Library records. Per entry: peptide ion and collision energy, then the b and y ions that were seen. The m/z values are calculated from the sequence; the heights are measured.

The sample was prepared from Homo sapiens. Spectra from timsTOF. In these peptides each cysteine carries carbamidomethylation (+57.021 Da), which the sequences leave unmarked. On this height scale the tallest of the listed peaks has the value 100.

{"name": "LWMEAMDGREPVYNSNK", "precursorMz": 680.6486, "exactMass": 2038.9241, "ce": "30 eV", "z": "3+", "peaks": [[261.156,47,"y2"],[300.171,75,"b2"],[348.188,42,"y3"],[431.211,44,"b3"],[462.231,30,"y4"],[560.254,11,"b4"],[582.294,68,"y10++"],[610.265,52,"b10++"],[625.294,63,"y5"],[631.291,36,"b5"],[639.807,38,"y11++"],[705.328,64,"y12++"],[740.846,30,"y13++"],[805.367,65,"y14++"],[870.888,100,"y15++"],[947.417,32,"b16++"],[950.458,31,"y8"],[963.927,51,"y16++"]]}

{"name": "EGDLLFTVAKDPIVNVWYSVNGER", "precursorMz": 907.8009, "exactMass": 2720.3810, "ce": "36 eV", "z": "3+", "peaks": [[302.098,28,"b3"],[361.183,16,"y3"],[415.182,16,"b4"],[475.226,51,"y4"],[505.738,43,"y8++"],[528.266,55,"b5"],[537.795,36,"b10++"],[555.272,36,"y9++"],[574.294,14,"y5"],[595.309,26,"b11++"],[612.294,36,"y10++"],[643.835,36,"b12++"],[661.326,100,"y6"],[661.828,28,"y11++"],[675.335,29,"b6"],[700.377,37,"b13++"],[749.911,34,"b14++"],[766.896,33,"y13++"],[776.383,50,"b7"],[806.933,21,"b15++"],[824.390,75,"y7"],[824.410,24,"y14++"],[856.467,27,"b16++"],[875.451,38,"b8"],[923.976,19,"y16++"],[946.488,19,"b9"],[949.507,18,"b17++"],[973.510,22,"y17++"],[1010.469,93,"y8"],[1024.034,50,"y18++"],[1031.038,29,"b18++"],[1074.583,28,"b10"],[1097.568,32,"y19++"],[1109.537,16,"y9"],[1154.110,28,"y20++"],[1189.610,15,"b11"],[1209.621,28,"b22++"],[1210.652,32,"y21++"],[1223.580,15,"y10"],[1268.166,17,"y22++"],[1286.663,23,"b12"],[1322.649,17,"y11"],[1399.747,17,"b13"],[1498.815,20,"b14"],[1532.786,21,"y13"]]}

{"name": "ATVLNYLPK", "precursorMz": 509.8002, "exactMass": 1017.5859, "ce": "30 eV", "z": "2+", "peaks": [[244.166,51,"y2"],[272.160,53,"b3"],[357.250,41,"y3"],[385.245,20,"b4"],[499.287,32,"b5"],[520.313,86,"y4"],[634.356,100,"y5"],[662.351,18,"b6"],[747.440,97,"y6"],[775.435,24,"b7"],[846.508,44,"y7"],[947.556,12,"y8"]]}

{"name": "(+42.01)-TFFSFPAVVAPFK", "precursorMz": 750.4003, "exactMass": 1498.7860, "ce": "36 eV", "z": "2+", "peaks": [[291.134,61,"b2"],[391.234,75,"y3"],[438.202,100,"b3"],[462.271,44,"y4"],[525.234,45,"b4"],[561.340,70,"y5"],[828.498,32,"y8"],[975.566,65,"y9"],[1062.598,53,"y10"],[1209.667,36,"y11"],[1356.735,59,"y12"]]}